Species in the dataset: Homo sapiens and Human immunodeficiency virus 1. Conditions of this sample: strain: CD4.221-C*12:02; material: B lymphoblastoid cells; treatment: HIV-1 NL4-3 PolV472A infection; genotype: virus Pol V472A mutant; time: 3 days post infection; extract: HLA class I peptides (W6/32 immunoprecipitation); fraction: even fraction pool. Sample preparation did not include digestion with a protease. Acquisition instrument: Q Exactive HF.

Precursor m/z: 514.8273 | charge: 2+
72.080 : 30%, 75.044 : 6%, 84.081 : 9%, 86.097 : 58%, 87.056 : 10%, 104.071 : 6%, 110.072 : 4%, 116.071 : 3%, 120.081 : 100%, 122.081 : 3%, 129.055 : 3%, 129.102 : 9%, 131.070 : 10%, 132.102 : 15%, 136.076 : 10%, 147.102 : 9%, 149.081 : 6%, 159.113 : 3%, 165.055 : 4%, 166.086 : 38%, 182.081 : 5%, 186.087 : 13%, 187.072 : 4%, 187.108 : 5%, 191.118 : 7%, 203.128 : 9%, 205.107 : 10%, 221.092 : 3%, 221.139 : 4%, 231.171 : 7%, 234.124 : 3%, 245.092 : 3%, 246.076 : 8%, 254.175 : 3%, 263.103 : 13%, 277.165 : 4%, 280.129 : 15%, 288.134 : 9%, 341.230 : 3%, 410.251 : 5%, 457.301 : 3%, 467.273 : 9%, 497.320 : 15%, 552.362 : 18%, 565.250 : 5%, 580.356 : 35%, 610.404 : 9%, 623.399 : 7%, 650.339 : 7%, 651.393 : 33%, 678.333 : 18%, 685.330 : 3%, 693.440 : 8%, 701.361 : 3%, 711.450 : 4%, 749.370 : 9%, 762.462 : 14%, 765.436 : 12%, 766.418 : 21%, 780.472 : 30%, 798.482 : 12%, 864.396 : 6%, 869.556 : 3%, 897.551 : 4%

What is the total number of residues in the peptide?
9 amino acid residues.

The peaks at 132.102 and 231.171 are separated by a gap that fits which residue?
The difference is 99.069, which corresponds to valine (V), residue mass 99.068.

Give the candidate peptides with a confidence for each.
RIINLTSVL - 98%

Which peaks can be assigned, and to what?
m/z 132.102: y1
m/z 231.171: y2
m/z 497.320: b4
m/z 610.404: b5
m/z 711.450: b6
m/z 798.482: b7
m/z 897.551: b8
m/z 693.440: b6-18
m/z 780.472: b7-18
m/z 869.556: a8
m/z 72.080: imm(V)
m/z 86.097: imm(L/I)
m/z 87.056: imm(N)

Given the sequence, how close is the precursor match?
The error is +1.0 ppm, given a calculated m/z of 514.8268.

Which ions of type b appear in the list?
b4, b5, b6, b7 and b8.

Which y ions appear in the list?
y1 and y2.